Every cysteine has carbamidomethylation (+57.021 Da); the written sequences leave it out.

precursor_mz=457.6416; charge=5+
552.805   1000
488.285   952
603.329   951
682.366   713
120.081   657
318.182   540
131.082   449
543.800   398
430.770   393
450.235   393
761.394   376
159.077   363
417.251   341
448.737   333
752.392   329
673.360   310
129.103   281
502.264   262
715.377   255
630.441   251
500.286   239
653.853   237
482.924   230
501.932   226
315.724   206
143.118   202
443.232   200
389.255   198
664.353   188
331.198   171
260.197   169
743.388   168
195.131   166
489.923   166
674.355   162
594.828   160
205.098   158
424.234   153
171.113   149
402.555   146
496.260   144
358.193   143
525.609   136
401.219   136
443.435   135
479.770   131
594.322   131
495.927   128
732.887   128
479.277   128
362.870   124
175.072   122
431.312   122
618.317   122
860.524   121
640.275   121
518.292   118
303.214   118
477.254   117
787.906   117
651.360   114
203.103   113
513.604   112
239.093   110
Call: FGIVTSSAGTGTTEDTEAKKRK
Confidence: 0.99
Not ruled out: none
Chemical formula: C96H162N28O36
Explained intensity: 70%
Stretches of unproven order: F1-G2, S6-A8, T16-E17, A18-K19, R21-K22
Identified fragments:
| m/z | ion |
|---|---|
| 303.214 | y2 +RK |
| 431.312 | y3 +K |
| 630.441 | y5 +AK |
| 315.724 | y5(2+) |
| 430.770 | y7(2+) +TE |
| 488.285 | y8(2+) +D |
| 552.805 | y9(2+) +E |
| 603.329 | y10(2+) +T |
| 402.555 | y10(3+) |
| 653.853 | y11(2+) +T |
| 682.366 | y12(2+) +G |
| 732.887 | y13(2+) +T |
| 761.394 | y14(2+) +G |
| 205.098 | b2 +FG |
| 318.182 | b3 +I |
| 417.251 | b4 +V |
| 518.292 | b5 +T |
| 129.103 | y1-H2O |
| 479.277 | y8-H2O(2+) |
| 479.770 | y8-NH3(2+) |
| 543.800 | y9-H2O(2+) |
| 594.322 | y10-H2O(2+) |
| 673.360 | y12-H2O(2+) |
| 752.392 | y14-H2O(2+) |
| 787.906 | y15-H2O(2+) |
| 500.286 | b5-H2O |
| 674.355 | b7-H2O |
| 389.255 | a4 |
| 131.082 | int(SA-CO) |
| 143.118 | int(GI-CO) |
| 159.077 | int(SA) |
| 171.113 | int(GI) |
| 175.072 | int(SS) |
| 203.103 | int(TT) |
| 120.081 | Imm-F |
| 594.828 | y10-H2O(2+) 13C |

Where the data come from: Sample from Homo sapiens. Digestion: trypsin. Fragmentation | HCD.